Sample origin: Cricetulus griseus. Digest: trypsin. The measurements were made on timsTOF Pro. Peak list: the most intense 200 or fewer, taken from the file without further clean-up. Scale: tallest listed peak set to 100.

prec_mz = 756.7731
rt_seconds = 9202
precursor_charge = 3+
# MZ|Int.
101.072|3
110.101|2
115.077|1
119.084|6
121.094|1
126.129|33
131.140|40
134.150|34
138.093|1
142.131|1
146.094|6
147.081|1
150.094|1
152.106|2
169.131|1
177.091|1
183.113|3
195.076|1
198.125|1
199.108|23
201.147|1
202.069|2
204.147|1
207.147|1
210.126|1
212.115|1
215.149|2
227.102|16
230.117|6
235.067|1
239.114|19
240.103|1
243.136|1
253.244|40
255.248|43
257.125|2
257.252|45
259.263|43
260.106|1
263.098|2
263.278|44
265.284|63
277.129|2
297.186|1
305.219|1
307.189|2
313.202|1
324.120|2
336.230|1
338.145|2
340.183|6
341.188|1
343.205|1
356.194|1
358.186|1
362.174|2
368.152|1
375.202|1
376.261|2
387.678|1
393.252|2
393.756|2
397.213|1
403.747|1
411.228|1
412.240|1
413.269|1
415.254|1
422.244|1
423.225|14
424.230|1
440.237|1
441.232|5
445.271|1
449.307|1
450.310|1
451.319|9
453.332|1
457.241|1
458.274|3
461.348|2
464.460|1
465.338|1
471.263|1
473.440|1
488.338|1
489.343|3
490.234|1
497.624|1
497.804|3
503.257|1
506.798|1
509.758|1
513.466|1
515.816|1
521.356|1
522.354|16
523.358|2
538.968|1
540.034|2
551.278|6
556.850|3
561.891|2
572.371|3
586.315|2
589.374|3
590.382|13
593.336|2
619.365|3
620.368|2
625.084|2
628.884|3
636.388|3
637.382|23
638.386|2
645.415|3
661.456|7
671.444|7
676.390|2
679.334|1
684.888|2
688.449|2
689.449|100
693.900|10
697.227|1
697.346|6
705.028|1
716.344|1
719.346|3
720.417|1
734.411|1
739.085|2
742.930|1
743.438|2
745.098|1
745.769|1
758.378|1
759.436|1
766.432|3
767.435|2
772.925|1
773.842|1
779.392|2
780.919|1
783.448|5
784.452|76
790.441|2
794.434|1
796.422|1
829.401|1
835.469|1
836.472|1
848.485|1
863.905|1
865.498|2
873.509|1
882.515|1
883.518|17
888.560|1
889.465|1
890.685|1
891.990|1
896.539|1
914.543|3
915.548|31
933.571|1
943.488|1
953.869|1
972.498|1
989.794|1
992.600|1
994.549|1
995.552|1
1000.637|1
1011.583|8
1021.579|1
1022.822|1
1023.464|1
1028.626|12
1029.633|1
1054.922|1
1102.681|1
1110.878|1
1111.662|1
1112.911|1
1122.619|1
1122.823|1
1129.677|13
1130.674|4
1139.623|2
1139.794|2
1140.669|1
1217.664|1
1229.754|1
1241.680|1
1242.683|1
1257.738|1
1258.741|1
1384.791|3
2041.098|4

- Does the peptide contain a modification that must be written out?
  Yes. Modification(s): a TMTpro tag on the N-terminus and a TMTpro tag on K15.

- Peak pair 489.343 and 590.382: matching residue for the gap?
  Observed 101.039, residue mass 101.048, matched to threonine (T).

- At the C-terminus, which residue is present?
  Residue: lysine (K).

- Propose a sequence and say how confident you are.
  (+304.21)-ALTVPELTQQVFDAK(+304.21)
Est. probability: 99%

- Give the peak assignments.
  m/z 101.072: imm. Q
m/z 126.129: reporter
m/z 131.140: reporter
m/z 134.150: reporter
m/z 340.183: internal PEL
m/z 341.188: internal PEL 13C
m/z 356.194: internal QQV
m/z 375.202: internal QVF
m/z 441.232: internal PELT
m/z 451.319: y1+
m/z 457.241: internal TQQV
m/z 461.348: a2+
m/z 489.343: b2+
m/z 503.257: internal QQVF
m/z 522.354: y2+
m/z 523.358: y2+ 13C
m/z 572.371: b3-H2O+
m/z 590.382: b3+
m/z 619.365: y3-H2O+
m/z 620.368: y3-H2O+ 13C
m/z 637.382: y3+
m/z 638.386: y3+ 13C
m/z 661.456: a4+
m/z 671.444: b4-H2O+
m/z 689.449: b4+
m/z 697.346: internal PELTQQ
m/z 766.432: y4-H2O+
m/z 767.435: y4-H2O+ 13C
m/z 784.452: y4+
m/z 790.441: y11++
m/z 865.498: y5-H2O+
m/z 883.518: y5+
m/z 915.548: b6+
m/z 994.549: y6-NH3+
m/z 995.552: y6-NH3+ 13C
m/z 1000.637: a7+
m/z 1011.583: y6+
m/z 1028.626: b7+
m/z 1029.633: b7+ 13C
m/z 1111.662: b8-H2O+
m/z 1122.619: y7-NH3+
m/z 1129.677: b8+
m/z 1130.674: b8+ 13C
m/z 1139.623: y7+
m/z 1257.738: b9+
m/z 1258.741: b9+ 13C

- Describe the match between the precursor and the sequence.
  The theoretical value, m/z 756.7747, yields a relative error of -2.1 ppm.